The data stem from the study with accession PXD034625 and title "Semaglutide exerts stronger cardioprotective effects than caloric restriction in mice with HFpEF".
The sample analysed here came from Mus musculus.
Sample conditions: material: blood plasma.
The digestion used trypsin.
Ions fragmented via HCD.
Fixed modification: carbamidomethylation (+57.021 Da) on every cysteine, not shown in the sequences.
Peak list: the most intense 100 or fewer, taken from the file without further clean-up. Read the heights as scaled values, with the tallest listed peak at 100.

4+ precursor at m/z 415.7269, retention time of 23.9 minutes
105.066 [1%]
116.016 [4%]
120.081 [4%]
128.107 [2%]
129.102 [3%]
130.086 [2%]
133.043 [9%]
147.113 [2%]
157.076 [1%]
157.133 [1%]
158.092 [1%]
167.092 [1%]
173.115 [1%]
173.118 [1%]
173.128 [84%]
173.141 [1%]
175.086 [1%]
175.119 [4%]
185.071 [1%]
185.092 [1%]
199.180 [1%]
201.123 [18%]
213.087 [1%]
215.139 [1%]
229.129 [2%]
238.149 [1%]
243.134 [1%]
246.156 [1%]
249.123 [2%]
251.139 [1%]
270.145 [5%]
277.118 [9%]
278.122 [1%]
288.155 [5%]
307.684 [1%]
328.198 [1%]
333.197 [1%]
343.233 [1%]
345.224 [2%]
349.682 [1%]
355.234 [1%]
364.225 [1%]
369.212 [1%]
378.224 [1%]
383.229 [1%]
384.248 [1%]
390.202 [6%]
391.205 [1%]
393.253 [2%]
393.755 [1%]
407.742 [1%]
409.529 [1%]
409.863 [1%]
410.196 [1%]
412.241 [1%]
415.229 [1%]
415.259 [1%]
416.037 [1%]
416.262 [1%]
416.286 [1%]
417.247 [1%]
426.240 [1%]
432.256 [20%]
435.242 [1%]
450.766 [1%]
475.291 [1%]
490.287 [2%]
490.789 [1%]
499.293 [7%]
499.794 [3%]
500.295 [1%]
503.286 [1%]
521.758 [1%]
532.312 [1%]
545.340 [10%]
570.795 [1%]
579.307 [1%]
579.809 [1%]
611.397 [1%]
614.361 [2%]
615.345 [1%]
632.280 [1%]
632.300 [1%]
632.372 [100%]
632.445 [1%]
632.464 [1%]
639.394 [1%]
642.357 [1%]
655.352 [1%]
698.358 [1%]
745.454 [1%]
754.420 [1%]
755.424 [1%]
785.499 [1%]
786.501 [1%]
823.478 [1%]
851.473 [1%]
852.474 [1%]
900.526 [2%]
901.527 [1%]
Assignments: imm F 120.081, y_1-H2O 129.102, y_1-NH3 130.086, imm C(cam) 133.043, y_1 147.113, a_2 249.123, b_2 277.118, b_2 M+1 278.122, y_9^3 333.197, y_3 343.233, y_7-H2O^2 384.248, b_3 390.202, b_3 M+1 391.205, y_7^2 393.253, y_7^2 M+1 393.755, y_8^2 450.766, a_4 475.291, y_9-H2O^2 490.287, y_9-H2O^2 M+1 490.789, y_9^2 499.293, y_9^2 M+1 499.794, y_9^2 M+2 500.295, b_4 503.286, y_10-NH3^2 570.795, y_10^2 579.307, y_10^2 M+1 579.809, y_7 785.499, y_7 M+1 786.501, y_8 900.526, y_8 M+1 901.527
Sequence: FELLCPDGTRKPVK [probable, 90%]
Mods: only the fixed ones
Formula: C74H122N20O21S
Calculated monoisotopic mass: 1658.8814 Da
Backbone bonds with an ion: 8 of 13
Measured neutral mass: 1658.878 Da
Order not fixed by the main ion series: F1-E2, G8-K11, P12-V13